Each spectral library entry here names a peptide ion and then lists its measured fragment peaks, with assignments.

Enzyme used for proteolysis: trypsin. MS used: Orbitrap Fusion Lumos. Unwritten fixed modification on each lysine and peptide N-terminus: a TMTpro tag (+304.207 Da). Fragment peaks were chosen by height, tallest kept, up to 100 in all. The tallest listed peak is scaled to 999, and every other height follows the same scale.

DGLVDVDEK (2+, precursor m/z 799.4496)
226.822,509
230.170,298
305.214,172 "tag ion"
345.987,34
387.319,37
388.287,84
408.233,38
420.241,413 "b1"
451.320,346 "y1"
469.300,48
477.114,43
477.263,210 "b2"
525.691,42
562.350,222 "a3"
566.710,38
580.361,511 "y2"
590.346,396 "b3"
628.365,86
661.415,53 "a4"
689.414,296 "b4"
695.387,305 "y3"
700.402,41
742.916,121
745.497,78
767.961,61
776.444,51 "y4-H2O"
790.440,135 "precursor-H2O^2"
794.455,377 "y4"
804.441,742 "b5"
852.418,43
903.512,217 "b6"
909.483,319 "y5"
1008.548,158 "y6"
1018.535,419 "b7"
1023.540,56
1117.666,46
1118.172,71
1120.177,131
1121.631,43 "y7"
1147.571,213 "b8"
1165.580,57
1178.655,301 "y8"
1293.677,104
1368.717,127
1424.745,123
1435.753,75
1436.751,226
1440.766,411
1441.768,590
1442.773,999
1632.504,42
1650.502,40
Conf.: high